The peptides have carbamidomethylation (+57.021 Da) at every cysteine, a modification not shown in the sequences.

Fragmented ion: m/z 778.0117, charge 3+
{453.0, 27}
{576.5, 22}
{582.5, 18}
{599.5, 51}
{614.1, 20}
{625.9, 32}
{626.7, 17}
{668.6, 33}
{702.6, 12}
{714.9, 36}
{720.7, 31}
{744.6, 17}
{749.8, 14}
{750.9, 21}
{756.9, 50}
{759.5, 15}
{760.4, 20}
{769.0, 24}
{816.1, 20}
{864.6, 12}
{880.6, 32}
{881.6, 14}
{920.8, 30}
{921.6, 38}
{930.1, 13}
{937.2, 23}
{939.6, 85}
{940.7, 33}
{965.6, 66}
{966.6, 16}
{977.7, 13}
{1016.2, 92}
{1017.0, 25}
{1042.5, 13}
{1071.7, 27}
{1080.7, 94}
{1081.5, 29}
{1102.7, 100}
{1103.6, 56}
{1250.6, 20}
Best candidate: TAETGLEAEKMEGGMEDMM(+15.99)KK - outside chance, 35%; TAETGLEAEKMEGGMEDM(+15.99)MKK - outside chance, 30%; TAETGLEAEKMEGGM(+15.99)EDMMKK - outside chance, 15%; other - outside chance, 20%
The fragments leave the site open.
Observed mass: 2331.013 Da
Interpreted peaks for the leading candidate: 668.6 [y5], 720.7 [y19^3], 744.6 [y20^3], 759.5 [b15-H2O^2], 816.1 [y14^2], 880.6 [y15^2], 937.2 [y16^2], 965.6 [y17^2], 1016.2 [y18^2], 1042.5 [y9], 1071.7 [y19-H2O^2], 1080.7 [y19^2]

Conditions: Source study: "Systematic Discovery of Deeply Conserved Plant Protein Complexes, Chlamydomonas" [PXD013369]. The sample was taken from Chlamydomonas reinhardtii. The protein sample was treated with trypsin for digestion. The fragment scans are low resolution (about ±0.5 m/z).